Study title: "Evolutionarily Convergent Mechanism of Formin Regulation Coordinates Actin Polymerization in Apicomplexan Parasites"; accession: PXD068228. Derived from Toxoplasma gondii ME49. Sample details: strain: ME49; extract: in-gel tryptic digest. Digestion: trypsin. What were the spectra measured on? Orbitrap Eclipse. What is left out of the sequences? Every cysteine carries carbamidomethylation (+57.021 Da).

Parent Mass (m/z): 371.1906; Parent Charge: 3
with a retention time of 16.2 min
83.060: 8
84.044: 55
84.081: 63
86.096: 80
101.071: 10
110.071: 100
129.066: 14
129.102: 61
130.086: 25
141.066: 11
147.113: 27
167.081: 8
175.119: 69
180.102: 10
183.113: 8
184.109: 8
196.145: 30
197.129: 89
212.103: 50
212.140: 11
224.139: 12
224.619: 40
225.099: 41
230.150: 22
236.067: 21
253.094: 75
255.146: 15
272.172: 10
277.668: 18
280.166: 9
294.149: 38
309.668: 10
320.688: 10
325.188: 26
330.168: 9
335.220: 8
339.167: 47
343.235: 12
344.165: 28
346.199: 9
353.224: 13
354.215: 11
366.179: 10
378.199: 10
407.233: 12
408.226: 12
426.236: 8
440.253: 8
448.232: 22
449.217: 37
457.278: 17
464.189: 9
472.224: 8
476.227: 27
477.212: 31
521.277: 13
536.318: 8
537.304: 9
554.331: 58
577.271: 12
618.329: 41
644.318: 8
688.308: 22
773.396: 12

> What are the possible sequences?
QLDHPNIM[Oxidation]K [99%]

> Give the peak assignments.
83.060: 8 ?
84.044: 55 imm Q-NH3
84.081: 63 imm K-NH3
86.096: 80 imm L/I
101.071: 10 a1+
110.071: 100 imm H
129.066: 14 ?
129.102: 61 y1-H2O+
130.086: 25 y1-NH3+
141.066: 11 ?
147.113: 27 y1+
167.081: 8 ?
175.119: 69 ?
180.102: 10 ?
183.113: 8 ?
184.109: 8 ?
196.145: 30 ?
197.129: 89 ?
212.103: 50 ?
212.140: 11 ?
224.139: 12 b2-H2O+
224.619: 40 ?
225.099: 41 ?
230.150: 22 y2-CH4SO+
236.067: 21 ?
253.094: 75 ?
255.146: 15 ?
272.172: 10 ?
277.668: 18 y5-CH4SO++
280.166: 9 ?
294.149: 38 y2+
309.668: 10 y5++
320.688: 10 ?
325.188: 26 PNI internal
330.168: 9 ?
335.220: 8 ?
339.167: 47 b3-H2O+
343.235: 12 y3-CH4SO+
344.165: 28 b6-H2O++
346.199: 9 y6-CH4SO++
353.224: 13 ?
354.215: 11 ?
366.179: 10 LDH internal
378.199: 10 y6++
407.233: 12 y3+
408.226: 12 ?
426.236: 8 ?
440.253: 8 ?
448.232: 22 ?
449.217: 37 ?
457.278: 17 y4-CH4SO+
464.189: 9 DHPN internal
472.224: 8 PNIM[Oxidation] internal
476.227: 27 b4-H2O+
477.212: 31 b4-NH3+
521.277: 13 y4+
536.318: 8 ?
537.304: 9 ?
554.331: 58 y5-CH4SO+
577.271: 12 ?
618.329: 41 y5+
644.318: 8 ?
688.308: 22 b6-NH3+
773.396: 12 ?